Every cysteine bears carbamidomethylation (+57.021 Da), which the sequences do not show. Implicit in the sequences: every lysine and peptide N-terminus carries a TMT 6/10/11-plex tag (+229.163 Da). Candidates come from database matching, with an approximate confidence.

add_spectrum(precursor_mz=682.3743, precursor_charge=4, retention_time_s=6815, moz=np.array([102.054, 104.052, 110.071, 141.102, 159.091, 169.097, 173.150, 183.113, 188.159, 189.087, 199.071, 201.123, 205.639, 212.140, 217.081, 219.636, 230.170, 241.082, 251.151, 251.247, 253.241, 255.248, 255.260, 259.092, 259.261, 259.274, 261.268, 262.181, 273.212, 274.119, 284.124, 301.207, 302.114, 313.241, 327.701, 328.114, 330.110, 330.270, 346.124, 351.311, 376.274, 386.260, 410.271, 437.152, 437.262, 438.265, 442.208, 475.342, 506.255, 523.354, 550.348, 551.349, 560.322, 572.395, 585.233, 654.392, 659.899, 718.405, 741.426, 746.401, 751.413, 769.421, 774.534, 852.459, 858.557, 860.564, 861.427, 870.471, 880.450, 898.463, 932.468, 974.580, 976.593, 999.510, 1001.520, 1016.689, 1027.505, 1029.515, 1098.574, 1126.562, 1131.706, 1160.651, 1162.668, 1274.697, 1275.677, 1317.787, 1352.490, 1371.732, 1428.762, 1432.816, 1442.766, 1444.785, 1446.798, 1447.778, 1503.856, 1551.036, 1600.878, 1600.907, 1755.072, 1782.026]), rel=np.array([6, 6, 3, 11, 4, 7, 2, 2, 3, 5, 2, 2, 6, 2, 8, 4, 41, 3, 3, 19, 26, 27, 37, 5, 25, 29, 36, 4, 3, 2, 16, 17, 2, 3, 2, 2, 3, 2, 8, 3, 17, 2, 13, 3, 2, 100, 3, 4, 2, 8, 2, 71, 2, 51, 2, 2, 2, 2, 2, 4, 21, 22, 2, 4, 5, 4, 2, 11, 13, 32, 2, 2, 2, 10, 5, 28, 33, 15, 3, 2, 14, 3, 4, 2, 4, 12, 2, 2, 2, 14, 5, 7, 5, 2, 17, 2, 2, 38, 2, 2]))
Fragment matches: 376.274: y1 +K; 475.342: y2 +V; 572.395: y3 +P; 1016.689: y5 +SK; 1131.706: y6 +D; 1317.787: y7 +W; 1432.816: y8 +D; 1503.856: y9 +A; 1600.907: y10 +P; 301.207: b1 +A; 438.265: b2 +H; 219.636: b2^2; 551.349: b3 +L; 769.421: b5 +MS; 898.463: b6 +E; 1027.505: b7 +E; 751.413: b5-18; 880.450: b6-18; 273.212: a1; 410.271: a2; 523.354: a3; 741.426: a5; 870.471: a6; 999.510: a7; 141.102: PA-28 internal; 169.097: PA internal; 189.087: SE-28 internal; 199.071: SE-18 internal; 217.081: SE internal; 241.082: EE-18 internal; 251.151: HL internal; 259.092: EE internal; 274.119: DW-28 internal; 284.124: PAD internal; 302.114: DW internal; 328.114: SEE-18 internal; 346.124: SEE internal; 560.322: DSK internal; 585.233: PADWD internal; 746.401: WDSK internal; 102.054: E immonium; 104.052: M immonium; 110.071: H immonium; 159.091: W immonium; 230.170: intact tag
Proposed sequence: AHLMSEEVPADWDSKPVK, probability 99%
Modifications: only the fixed ones; Calculated monoisotopic mass: 2725.4718 Da; Bonds covered: 15 of 17; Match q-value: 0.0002; Precursor neutral mass: 2725.468 Da; Residues whose order the peaks leave open: M4-S5, S14-K15

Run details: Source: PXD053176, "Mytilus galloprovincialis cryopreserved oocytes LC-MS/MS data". The specimen is from Mytilus galloprovincialis. Protein digestion was performed with trypsin. Spectra were acquired on LTQ Orbitrap Elite.